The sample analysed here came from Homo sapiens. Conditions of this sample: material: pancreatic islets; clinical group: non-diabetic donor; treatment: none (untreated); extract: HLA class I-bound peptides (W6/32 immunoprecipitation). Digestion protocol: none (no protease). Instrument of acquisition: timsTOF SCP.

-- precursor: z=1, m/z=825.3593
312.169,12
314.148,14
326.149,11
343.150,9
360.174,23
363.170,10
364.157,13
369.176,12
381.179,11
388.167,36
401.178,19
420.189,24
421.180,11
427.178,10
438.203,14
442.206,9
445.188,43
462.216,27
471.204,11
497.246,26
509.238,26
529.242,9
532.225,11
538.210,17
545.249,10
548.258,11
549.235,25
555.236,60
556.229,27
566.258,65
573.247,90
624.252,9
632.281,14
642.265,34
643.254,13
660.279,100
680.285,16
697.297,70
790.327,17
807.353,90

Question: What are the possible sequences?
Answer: GAMGAGQSF
How sure: 99%
Competing matches: nothing close

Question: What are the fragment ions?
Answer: 314.148 -> internal-GAGQ; 360.174 -> a5; 363.170 -> y3-18; 381.179 -> y3; 388.167 -> b5; 420.189 -> y4-18; 427.178 -> b6-18; 438.203 -> y4; 445.188 -> b6; 509.238 -> y5; 545.249 -> a7; 549.235 -> y6-17; 555.236 -> b7-18; 566.258 -> y6; 573.247 -> b7; 632.281 -> a8; 642.265 -> b8-18; 643.254 -> b8-17; 660.279 -> b8; 697.297 -> y7; 807.353 -> parent-18

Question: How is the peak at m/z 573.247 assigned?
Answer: The ion at m/z 573.247 is b7, corresponding to the first 7 residues (GAMGAGQ), charge 1+.

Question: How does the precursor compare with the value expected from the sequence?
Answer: From the calculated m/z, 825.3560, an error of +4.0 ppm follows.